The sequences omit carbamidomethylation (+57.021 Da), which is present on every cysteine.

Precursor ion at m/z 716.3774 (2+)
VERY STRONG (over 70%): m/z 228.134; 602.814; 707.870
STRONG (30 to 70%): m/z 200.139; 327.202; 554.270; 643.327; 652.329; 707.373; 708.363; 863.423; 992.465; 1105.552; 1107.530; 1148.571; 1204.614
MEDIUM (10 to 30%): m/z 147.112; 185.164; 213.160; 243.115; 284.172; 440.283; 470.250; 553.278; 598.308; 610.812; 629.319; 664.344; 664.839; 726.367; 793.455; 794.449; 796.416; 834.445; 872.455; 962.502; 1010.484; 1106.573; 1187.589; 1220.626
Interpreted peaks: 147.112 y1, 284.172 y2, 470.250 y3, 598.308 y4, 726.367 y5, 863.423 y6, 992.465 y7, 1105.552 y8, 553.278 y8^2, 1204.614 y9, 602.814 y9^2, 228.134 b2, 327.202 b3, 440.283 b4, 834.445 b7, 962.502 b8, 1148.571 b9, 643.327 b10^2, 1187.589 y9-NH3, 200.139 a2, 707.373 precursor-H2O^2, 707.870 precursor-NH3^2, 185.164 internal IV-CO, 213.160 internal IV
Putative peptide: NIVLEHQQWHK
Reliability: 0.99
Mods: none | Elemental formula: C65H98N20O17 | Monoisotopic mass: 1430.7419 Da | Error: -1.1 ppm | Matched intensity: 70% | Bonds covered: 9 of 10 | Neutral mass: 1430.740 Da

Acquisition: Conditions of this sample: run type: standard. Tandem mass spectra were obtained by HCD. Origin: chemical peptide synthesis.